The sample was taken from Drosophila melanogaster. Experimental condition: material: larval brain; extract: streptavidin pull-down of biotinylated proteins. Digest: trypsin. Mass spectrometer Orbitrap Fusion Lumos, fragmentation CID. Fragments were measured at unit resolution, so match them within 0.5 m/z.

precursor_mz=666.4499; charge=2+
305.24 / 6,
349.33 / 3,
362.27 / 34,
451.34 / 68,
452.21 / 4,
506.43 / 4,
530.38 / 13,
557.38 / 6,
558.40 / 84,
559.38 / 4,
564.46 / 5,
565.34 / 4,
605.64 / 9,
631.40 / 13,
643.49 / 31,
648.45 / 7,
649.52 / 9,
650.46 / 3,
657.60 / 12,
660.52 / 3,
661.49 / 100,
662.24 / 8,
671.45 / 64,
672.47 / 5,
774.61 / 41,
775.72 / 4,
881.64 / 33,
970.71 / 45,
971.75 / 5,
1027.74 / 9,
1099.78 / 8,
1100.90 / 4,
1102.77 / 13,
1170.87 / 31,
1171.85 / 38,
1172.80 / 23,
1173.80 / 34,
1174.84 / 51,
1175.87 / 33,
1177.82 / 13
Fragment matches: 661.49 is y3+, 558.40 is b3+, 451.34 is y1+, 671.45 is b4+, 970.71 is y6+, 774.61 is y4+, 362.27 is b1+, 881.64 is b6+, 643.49 is y3-H2O+, 530.38 is a3+, 657.60 is precursor-H2O++, 564.46 is y2+, 672.47 is b4+ iso1, 971.75 is y6+ iso1, 452.21 is y1+ iso1, 559.38 is b3+ iso1, 775.72 is y4+ iso1
Suggested sequence: (+304.21)-GPVLPIK(+304.21) (secure)
Modified residues: a TMTpro tag on the N-terminus and a TMTpro tag on K7 | Formula: C51[13C]14H112N10[15N]4O14 | Calculated mass: 1330.8834 Da | Backbone bonds with an ion: 5 of 6 | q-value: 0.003 | From protein: Large ribosomal subunit protein eL13 (RpL13, P41126) | Protein's organism: Drosophila melanogaster | Precursor neutral mass: 1330.885 Da | Order not fixed by the main ion series: P2-V3